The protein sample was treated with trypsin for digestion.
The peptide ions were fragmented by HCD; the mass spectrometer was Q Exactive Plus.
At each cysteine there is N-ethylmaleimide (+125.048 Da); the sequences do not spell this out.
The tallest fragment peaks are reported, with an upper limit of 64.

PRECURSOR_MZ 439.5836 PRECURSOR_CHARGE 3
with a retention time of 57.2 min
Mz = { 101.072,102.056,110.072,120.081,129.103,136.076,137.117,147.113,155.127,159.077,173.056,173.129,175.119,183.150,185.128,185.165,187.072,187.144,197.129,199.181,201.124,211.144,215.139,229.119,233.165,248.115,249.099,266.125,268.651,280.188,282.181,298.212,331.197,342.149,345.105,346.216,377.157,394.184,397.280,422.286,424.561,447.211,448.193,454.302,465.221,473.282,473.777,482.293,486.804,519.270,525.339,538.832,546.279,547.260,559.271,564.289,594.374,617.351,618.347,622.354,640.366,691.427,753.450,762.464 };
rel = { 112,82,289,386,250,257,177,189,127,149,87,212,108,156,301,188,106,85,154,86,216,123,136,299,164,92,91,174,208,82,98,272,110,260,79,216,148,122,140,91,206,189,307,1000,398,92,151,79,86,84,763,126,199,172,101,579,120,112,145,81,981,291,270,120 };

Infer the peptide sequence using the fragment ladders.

The 3+ precursor at m/z 439.5836 corresponds to a neutral mass of 1315.729 Da.

y ladder as read from the C-terminus, with water plus a proton (19.018) as the base:
y1 185.128: +166.110 = R(+10.01)
y2 298.212: +113.084 = L/I
y3 397.280: +99.068 = V
y4 454.302: +57.022 = G
y5 525.339: +71.037 = A
y6 640.366: +115.027 = D
y7 753.450: +113.084 = L/I
Intact peptide (MH+) less the final y ion: 563.29 = residues left unassigned

Reading from the N-terminal end, the b series starts at a proton (1.007):
b2 266.125: +265.118 = tentatively H + Q, order unknown
b3 394.184: +128.059 = Q
b4 465.221: +71.037 = A
b5 564.289: +99.068 = V

What the steps support is [gap 265.118]QAVLDAGVLR[Label:13C(6)15N(4)]; they leave the rest open. Mass does not tell L from I, so L stands for either.

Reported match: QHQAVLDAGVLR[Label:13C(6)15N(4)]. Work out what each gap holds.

QH weighs 265.117, for the gap of 265.118.
Total: 1315.724 Da calculated, 1315.729 Da from the precursor.

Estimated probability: 99%
Matched peaks: 185.128 is y1+, 298.212 is y2+, 397.280 is y3+, 454.302 is y4+, 525.339 is y5+, 640.366 is y6+, 753.450 is y7+, 266.125 is b2+, 394.184 is b3+, 465.221 is b4+, 564.289 is b5+, 622.354 is y6-H2O+, 248.115 is b2-H2O+, 249.099 is b2-NH3+, 377.157 is b3-NH3+, 447.211 is b4-H2O+, 448.193 is b4-NH3+, 546.279 is b5-H2O+, 547.260 is b5-NH3+, 101.072 is a1+, 159.077 is internal-DA-CO, 187.072 is internal-DA, 201.124 is internal-LD-CO, 229.119 is internal-LD, 110.072 is immonium H